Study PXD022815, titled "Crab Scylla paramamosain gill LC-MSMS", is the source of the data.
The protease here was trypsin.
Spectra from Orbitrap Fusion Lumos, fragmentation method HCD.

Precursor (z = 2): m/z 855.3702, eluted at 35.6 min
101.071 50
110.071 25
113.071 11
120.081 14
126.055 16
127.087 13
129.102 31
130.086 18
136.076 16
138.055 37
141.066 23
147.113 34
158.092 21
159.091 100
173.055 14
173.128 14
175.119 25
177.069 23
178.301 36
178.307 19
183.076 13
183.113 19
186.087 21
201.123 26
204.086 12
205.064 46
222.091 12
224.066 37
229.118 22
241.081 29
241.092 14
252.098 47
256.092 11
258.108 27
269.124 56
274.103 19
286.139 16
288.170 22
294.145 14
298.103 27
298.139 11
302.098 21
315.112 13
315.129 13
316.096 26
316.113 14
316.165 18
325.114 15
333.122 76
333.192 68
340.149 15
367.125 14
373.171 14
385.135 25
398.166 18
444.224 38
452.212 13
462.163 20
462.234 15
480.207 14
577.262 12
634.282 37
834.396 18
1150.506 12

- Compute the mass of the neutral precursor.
  Neutral mass: 1708.726 Da; formula: (m/z − 1.00728) × 2.

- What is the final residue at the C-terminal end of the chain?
  Lysine (K)

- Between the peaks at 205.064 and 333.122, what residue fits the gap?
  gap=128.058; residue=glutamine (Q); residue mass=128.059

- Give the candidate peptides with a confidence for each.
  M[Oxidation]GQEVEADSLGDEWK
Estimated probability: 99%

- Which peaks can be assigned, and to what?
  147.113 y1+
333.192 y2+
462.234 y3+
577.262 y4+
634.282 y5+
834.396 y7+
205.064 b2+
333.122 b3+
462.163 b4+
129.102 y1-H2O+
130.086 y1-NH3+
316.165 y2-NH3+
444.224 y3-H2O+
141.066 b2-CH4SO+
269.124 b3-CH4SO+
315.112 b3-H2O+
316.096 b3-NH3+
398.166 b4-CH4SO+
177.069 a2+
256.092 internal-ADS-H2O
274.103 internal-ADS
286.139 internal-LGD
298.103 internal-EAD-H2O
302.098 internal-GDE
315.129 internal-GQE
316.113 internal-EAD
373.171 internal-DSLG
101.071 imm. Q
159.091 imm. W

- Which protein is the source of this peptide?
  40S ribosomal protein S6 (O3P69_016001, A0AAW0TB52), residues 66 to 80.

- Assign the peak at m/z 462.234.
  Identity of m/z 462.234: y3+ - the last 3 residues (EWK), charge 1+.